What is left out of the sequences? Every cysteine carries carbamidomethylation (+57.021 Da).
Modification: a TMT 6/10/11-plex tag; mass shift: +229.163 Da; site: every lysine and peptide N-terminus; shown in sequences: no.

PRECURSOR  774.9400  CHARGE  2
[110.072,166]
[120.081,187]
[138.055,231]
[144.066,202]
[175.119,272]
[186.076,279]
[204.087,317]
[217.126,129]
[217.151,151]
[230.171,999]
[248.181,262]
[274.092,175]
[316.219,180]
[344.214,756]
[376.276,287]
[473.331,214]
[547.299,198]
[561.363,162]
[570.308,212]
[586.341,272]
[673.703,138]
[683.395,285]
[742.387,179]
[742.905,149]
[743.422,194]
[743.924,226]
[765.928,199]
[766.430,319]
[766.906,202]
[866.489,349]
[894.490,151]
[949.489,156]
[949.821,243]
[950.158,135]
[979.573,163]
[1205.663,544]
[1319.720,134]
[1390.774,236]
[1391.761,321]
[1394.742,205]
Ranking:
  NPELPNPAIAQR | 0.90
Modifications: only the fixed ones | Molecular formula: C65[13C]4H114N19[15N]O20 | Calculated mass: 1547.8623 Da | Mass error: +2.0 ppm | Backbone bonds with an ion: 5 of 11 | Protein: SWI/SNF related, matrix associated, actin dependent regulator of chromatin, subfamily a, member 1 (Smarca1, A0A8I5YCJ3) | Location: 810-821
Peak labels: y1 175.12, tag ion 230.17, a1 316.22, b1 344.21, b3 570.31, b4 683.40, p-H2O++ 765.93, p-NH3++ 766.43, y8 866.49, b6 894.49, y9 979.57, y11 1205.66

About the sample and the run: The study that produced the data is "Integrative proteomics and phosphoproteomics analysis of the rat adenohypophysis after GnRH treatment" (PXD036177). The sample analysed here came from Rattus norvegicus. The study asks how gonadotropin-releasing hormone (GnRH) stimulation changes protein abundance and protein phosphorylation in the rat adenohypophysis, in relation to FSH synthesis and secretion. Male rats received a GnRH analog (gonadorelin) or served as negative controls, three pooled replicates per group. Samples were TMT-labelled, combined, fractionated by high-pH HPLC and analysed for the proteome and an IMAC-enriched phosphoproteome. enzyme=trypsin. Acquisition: HCD on Q Exactive HF.